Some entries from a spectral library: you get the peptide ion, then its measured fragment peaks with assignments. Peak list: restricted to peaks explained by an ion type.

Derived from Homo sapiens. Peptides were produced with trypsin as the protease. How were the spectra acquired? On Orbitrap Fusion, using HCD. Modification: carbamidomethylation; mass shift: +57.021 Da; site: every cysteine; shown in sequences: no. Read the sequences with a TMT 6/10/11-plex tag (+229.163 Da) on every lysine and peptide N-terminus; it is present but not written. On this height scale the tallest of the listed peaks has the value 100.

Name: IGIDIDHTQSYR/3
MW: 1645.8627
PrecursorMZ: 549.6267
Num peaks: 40
136.075 21 imm. Y
143.117 6 GI-CO internal
158.092 17 y1-NH3
171.112 3 GI internal
175.119 55 y1
201.122 3 ID-CO internal
216.096 3 QS internal
225.096 6 DH-CO internal
229.117 5 ID internal
230.111 5 TQ internal
230.170 68 cleaved tag
253.093 14 DH internal
299.134 3 TQS-H2O internal
315.259 12 a1
317.143 4 TQS internal
321.152 8 y2-NH3
343.254 21 b1
387.189 14 y6-H2O^2+
387.684 5 y6-NH3^2+
396.189 5 y6^2+
400.275 28 b2
408.182 8 y3-NH3
425.214 13 y3
454.202 3 HTQS internal
485.360 8 a3
497.276 5 b7^2+
513.357 17 b3
535.259 4 y4-H2O
536.243 7 y4-NH3
538.805 4 b8-H2O^2+
543.621 4 precursor-H2O^3+
543.955 5 precursor-NH3^3+
547.808 6 b8^2+
553.271 31 y4
628.386 100 b4
654.319 53 y5
773.361 6 y6-H2O
791.383 22 y6
856.499 46 b6
906.404 13 y7
Estimated confidence: 99%

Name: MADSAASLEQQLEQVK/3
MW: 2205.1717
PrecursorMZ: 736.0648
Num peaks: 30
230.170 46 cleaved tag
330.166 4 SLE internal
353.178 8 LEQ-H2O internal
361.211 4 b1
371.191 4 LEQ internal
376.275 100 y1
475.343 33 y2
478.289 8 y6-H2O^2+
547.273 17 b3
586.380 9 y3-NH3
603.402 27 y3
634.301 14 b4
663.389 6 y9-H2O^2+
677.348 5 a5
705.342 33 b5
714.431 6 y4-H2O
715.423 5 y4-NH3
732.443 36 y4
748.383 4 a6
776.378 33 b6
835.417 4 a7
863.411 42 b7
948.503 5 a8
956.566 3 y6-NH3
958.485 10 b8-H2O
973.581 4 y6
976.495 14 b8
1084.622 6 y7-NH3
1105.535 22 b9
1233.595 7 b10
Estimated confidence: 99%

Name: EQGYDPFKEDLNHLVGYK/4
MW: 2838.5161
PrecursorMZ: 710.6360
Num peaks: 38
120.081 2 imm. F
136.076 11 imm. Y
223.155 6 HL-CO internal
224.114 5 NH-CO internal
230.170 39 cleaved tag
251.150 7 HL internal
252.108 5 NH internal
331.216 3 a1
336.116 2 GYD internal
359.211 14 b1
365.193 4 LNH internal
376.276 24 y1
473.289 4 y6^2+
487.269 8 b2
539.337 15 y2
544.293 15 b3
578.341 2 y8-NH3^2+
596.359 90 y3
678.008 5 b13^3+
679.362 5 a4
690.332 2 b4-NH3
695.427 100 y4
707.356 11 b4
712.386 9 b8^2+
731.429 4 PFKE internal
776.903 8 b9^2+
804.372 3 b5-H2O
808.511 25 y5
822.382 87 b5
834.418 53 b10^2+
846.454 17 PFKED internal
890.963 19 b11^2+
938.969 4 b12-H2O^2+
945.577 2 y6
947.982 79 b12^2+
959.540 5 PFKEDL internal
1007.998 5 b13-NH3^2+
1016.508 5 b13^2+
Estimated confidence: 99%

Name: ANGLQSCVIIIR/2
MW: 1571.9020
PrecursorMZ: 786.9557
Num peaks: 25
133.043 5 imm. C(cam)
158.092 4 y1-NH3
175.119 21 y1
230.170 100 cleaved tag
271.175 3 y2-NH3
273.211 6 a1
288.202 3 y2
301.206 8 b1
401.280 3 y3
415.245 4 b2
472.270 5 b3
557.360 3 a4
585.354 9 b4
713.412 6 b5
778.447 6 precursor-NH3^2+
800.448 3 b6
860.498 4 y7
960.472 8 b7
971.523 3 y8-NH3
988.549 4 y8
1059.548 9 b8
1158.654 6 y10
1172.628 7 b9
1255.676 3 y11-NH3
1272.708 8 y11
Estimated confidence: 99%

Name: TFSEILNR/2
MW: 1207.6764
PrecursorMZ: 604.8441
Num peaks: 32
120.081 4 imm. F
157.108 4 y1-H2O
158.092 19 y1-NH3
175.118 70 y1
217.080 4 SE internal
228.133 6 LN internal
230.170 48 cleaved tag
272.135 25 y2-NH3
289.161 9 y2
303.222 12 a1
330.164 4 SEI internal
331.216 22 b1
346.139 4 FSE-H2O internal
364.150 6 FSE internal
385.218 7 y3-NH3
402.246 10 y3
450.288 5 a2
478.286 10 b2
515.329 24 y4
547.308 5 b3-H2O
565.313 14 b3
595.835 11 precursor-H2O^2+
596.332 17 precursor-NH3^2+
644.367 6 y5
666.360 16 a4
676.347 7 b4-H2O
694.360 100 b4
731.401 13 y6
779.451 9 a5
807.445 49 b5
878.476 21 y7
920.524 15 b6
Estimated confidence: 99%

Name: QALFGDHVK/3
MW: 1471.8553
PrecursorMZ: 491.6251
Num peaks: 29
120.080 43 imm. F
209.140 11 HV-CO internal
225.099 3 DH-CO internal
230.169 53 cleaved tag
237.134 5 HV internal
253.091 4 DH internal
306.705 19 y3^2+
310.111 5 GDH internal
320.122 5 FGD internal
330.232 4 a1
358.228 24 b1
376.274 100 y1
392.724 3 y5^2+
401.267 5 a2
429.263 37 b2
466.262 6 y6^2+
475.342 57 y2
485.618 8 precursor-H2O^3+
499.767 8 b7^2+
514.358 3 a3
522.808 12 y7^2+
525.325 6 b3-NH3
542.349 37 b3
612.399 13 y3
689.413 10 b4
727.422 5 y4
746.434 7 b5
784.445 6 y5
861.463 51 b6
Estimated confidence: 99%